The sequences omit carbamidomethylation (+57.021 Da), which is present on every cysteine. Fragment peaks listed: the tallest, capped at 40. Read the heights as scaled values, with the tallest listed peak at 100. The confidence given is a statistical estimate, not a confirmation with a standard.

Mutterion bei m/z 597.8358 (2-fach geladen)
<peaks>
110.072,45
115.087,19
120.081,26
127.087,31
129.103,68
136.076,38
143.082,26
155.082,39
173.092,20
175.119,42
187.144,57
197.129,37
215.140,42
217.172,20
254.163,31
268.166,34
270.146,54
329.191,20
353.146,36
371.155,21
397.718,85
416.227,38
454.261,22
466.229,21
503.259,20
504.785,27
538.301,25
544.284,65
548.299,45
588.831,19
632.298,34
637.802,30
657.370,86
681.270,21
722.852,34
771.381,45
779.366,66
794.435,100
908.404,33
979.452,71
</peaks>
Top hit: VSTIHLQSPGR
Reliability: 99%
Chemical formula: C51H87N17O16
Precursor error: +4.5 ppm
Matched intensity: 55%
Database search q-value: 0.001
Precursor neutral mass: 1193.657 Da
Residues whose order the peaks leave open: P9-G10
Assignments: 110.072 [Imm-H]; 127.087 [internal-PG-CO]; 155.082 [internal-PG]; 175.119 [y1+]; 187.144 [internal-TI-CO]; 197.129 [internal-TI-H2O]; 215.140 [internal-TI]; 270.146 [b3-H2O+]; 329.191 [y3+]; 397.718 [y7++]; 416.227 [y4+]; 454.261 [y8++]; 504.785 [y9++]; 538.301 [b5+]; 544.284 [y5+]; 548.299 [y10++]; 588.831 [parent-H2O++]; 657.370 [y6+]; 794.435 [y7+]

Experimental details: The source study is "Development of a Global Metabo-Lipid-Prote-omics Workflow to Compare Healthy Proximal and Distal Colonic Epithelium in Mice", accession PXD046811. The material is from Mus musculus. The sample: genotype: wild type; health: healthy. The digesting enzyme was trypsin. These are HCD spectra acquired on Q Exactive HF-X.